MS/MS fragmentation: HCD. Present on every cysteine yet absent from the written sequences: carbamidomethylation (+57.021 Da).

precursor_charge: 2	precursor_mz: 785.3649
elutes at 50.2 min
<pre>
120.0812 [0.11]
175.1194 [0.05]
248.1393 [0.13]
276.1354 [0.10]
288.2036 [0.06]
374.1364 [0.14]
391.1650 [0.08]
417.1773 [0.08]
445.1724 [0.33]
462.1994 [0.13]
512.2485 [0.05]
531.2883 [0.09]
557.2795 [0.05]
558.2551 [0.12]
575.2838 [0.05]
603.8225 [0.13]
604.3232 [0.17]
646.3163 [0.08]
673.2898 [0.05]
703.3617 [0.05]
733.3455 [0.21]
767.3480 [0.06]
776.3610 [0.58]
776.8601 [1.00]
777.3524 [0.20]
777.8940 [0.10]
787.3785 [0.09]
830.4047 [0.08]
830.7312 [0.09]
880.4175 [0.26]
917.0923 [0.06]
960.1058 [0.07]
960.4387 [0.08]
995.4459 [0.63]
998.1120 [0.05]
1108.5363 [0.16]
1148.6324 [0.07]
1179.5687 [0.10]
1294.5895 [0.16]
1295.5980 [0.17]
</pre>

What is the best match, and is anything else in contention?
QFDAIDFSDNEIR, 99%

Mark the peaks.
prec-H2O++ isotope (776.8601), y8 (995.4459), prec-H2O++ (776.3610), b4-NH3 (445.1724), y7 (880.4175), y6 (733.3455), y11 isotope (1295.5980), y11 (1294.5895), y9 (1108.5363), b3-NH3 (374.1364), a2 (248.1393), b4 (462.1994), b5-NH3 (558.2551), imm F (120.0812), y10 (1179.5687), b2 (276.1354), y4 (531.2883), b3 (391.1650), y5 (646.3163), y2 (288.2036), y1 (175.1194), b6-NH3 (673.2898), b5 (575.2838)

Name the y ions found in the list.
y1, y2, y4, y5, y6, y7, y8, y9, y10 and y11.

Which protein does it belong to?
U2 small nuclear ribonucleoprotein A' (SNRPA1, P09661), residues 43 to 55.

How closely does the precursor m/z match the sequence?
By calculation the m/z is 785.3626, which means an error of +2.9 ppm.

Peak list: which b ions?
b2, b3, b4 and b5.